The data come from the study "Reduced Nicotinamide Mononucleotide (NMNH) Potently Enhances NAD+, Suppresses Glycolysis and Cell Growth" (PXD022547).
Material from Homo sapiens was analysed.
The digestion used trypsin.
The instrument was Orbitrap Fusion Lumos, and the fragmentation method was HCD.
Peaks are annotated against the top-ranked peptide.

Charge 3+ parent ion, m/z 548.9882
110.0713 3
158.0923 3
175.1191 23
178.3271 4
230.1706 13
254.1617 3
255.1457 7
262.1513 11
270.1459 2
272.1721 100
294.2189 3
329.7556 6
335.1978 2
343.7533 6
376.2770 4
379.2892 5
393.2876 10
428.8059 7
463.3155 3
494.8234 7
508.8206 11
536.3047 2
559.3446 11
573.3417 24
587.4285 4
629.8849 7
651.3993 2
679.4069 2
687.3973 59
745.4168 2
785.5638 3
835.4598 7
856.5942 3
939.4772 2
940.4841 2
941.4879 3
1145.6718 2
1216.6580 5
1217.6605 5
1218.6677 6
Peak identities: 175.1191 -> y1, 272.1721 -> y2, 587.4285 -> b1, 294.2189 -> b1 2+, 343.7533 -> b2 2+, 785.5638 -> b3, 393.2876 -> b3 2+, 856.5942 -> b4, 428.8059 -> b4 2+, 508.8206 -> b5 2+, 1145.6718 -> b6, 573.3417 -> b6 2+, 629.8849 -> b7 2+, 687.3973 -> b8 2+, 158.0923 -> y1-NH3, 254.1617 -> y2-H2O, 255.1457 -> y2-NH3, 230.1706 -> cleaved tag
Best hit: (+229.16)-K(+229.16)VVAC(+57.02)ELDPR (99%)
Modified residues: a TMT 6/10/11-plex tag on the N-terminus, a TMT 6/10/11-plex tag on K1 and carbamidomethylation on C5; Bond coverage: 9 of 9; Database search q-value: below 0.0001; Protein: Dimethyladenosine transferase (DIMT1, Q9UNQ2); Organism: Homo sapiens; Neutral mass: 1643.943 Da